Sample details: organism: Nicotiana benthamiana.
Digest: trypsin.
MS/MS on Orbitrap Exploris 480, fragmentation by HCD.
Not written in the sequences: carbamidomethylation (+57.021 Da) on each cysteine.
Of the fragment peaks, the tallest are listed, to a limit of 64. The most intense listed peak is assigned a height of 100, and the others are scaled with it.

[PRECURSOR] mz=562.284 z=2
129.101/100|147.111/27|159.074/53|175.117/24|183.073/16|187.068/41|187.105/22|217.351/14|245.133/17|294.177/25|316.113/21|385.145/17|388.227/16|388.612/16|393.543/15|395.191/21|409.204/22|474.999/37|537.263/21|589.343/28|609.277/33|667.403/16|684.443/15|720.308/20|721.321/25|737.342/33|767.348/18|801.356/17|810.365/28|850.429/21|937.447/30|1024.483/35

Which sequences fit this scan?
{"VSSIQAEDFK": "very high"}

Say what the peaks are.
147.111 (y1), 294.177 (y2), 409.204 (y3), 609.277 (y5), 737.342 (y6), 850.429 (y7), 937.447 (y8), 1024.483 (y9), 187.105 (b2), 129.101 (y1-H2O), 720.308 (y6-NH3)

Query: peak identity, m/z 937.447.
m/z 937.447 is y8: the last 8 residues (SIQAEDFK), charge 1+.

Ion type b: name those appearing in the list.
b2.

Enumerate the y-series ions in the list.
y1, y2, y3, y5, y6, y7, y8 and y9.